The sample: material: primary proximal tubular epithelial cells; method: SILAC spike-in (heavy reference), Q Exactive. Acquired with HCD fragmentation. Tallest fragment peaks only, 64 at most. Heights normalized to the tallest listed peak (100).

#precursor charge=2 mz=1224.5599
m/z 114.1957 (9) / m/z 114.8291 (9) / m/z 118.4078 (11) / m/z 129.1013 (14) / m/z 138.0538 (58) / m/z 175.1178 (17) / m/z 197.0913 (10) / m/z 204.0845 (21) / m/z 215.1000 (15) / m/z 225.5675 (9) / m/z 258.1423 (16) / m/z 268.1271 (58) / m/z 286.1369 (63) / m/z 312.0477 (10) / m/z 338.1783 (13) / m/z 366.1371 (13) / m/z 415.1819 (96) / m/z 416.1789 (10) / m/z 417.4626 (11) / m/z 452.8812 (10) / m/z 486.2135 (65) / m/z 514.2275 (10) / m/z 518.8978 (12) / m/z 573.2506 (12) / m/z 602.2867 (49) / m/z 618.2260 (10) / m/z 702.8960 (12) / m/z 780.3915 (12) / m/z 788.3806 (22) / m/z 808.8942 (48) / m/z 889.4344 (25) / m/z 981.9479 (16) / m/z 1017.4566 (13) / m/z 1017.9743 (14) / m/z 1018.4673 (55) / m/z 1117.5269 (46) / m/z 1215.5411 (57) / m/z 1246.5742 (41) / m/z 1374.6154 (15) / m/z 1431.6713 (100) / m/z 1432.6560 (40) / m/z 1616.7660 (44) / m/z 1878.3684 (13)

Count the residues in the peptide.
Number of residues: 23.

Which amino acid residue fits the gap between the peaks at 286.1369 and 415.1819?
The match is glutamate (E): gap 129.0450, residue mass 129.0426.

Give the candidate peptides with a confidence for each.
(+42.01)-ATAEASGSDGKGQEVETSVTYYR, confident

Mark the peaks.
m/z 175.1178: y1
m/z 338.1783: y2
m/z 602.2867: y4
m/z 788.3806: y6
m/z 889.4344: y7
m/z 1018.4673: y8
m/z 1246.5742: y10
m/z 1374.6154: y11
m/z 1431.6713: y12
m/z 780.3915: y13++
m/z 1616.7660: y14
m/z 808.8942: y14++
m/z 981.9479: y18++
m/z 1117.5269: y21++
m/z 215.1000: b2
m/z 286.1369: b3
m/z 415.1819: b4
m/z 486.2135: b5
m/z 573.2506: b6
m/z 1017.4566: b11
m/z 197.0913: b2-H2O
m/z 268.1271: b3-H2O
m/z 258.1423: a3
m/z 1215.5411: p-H2O++

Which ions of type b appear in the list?
b2, b3, b4, b5, b6 and b11.

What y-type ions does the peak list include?
y1, y2, y4, y6, y7, y8, y10, y11, y12, y13, y14, y18 and y21.

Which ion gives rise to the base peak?
Peak m/z 1431.6713 -> y12: the last 12 residues (GQEVETSVTYYR), charge 1+.

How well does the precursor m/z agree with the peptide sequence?
Error in ppm: -1.5 (calculated m/z 1224.5617).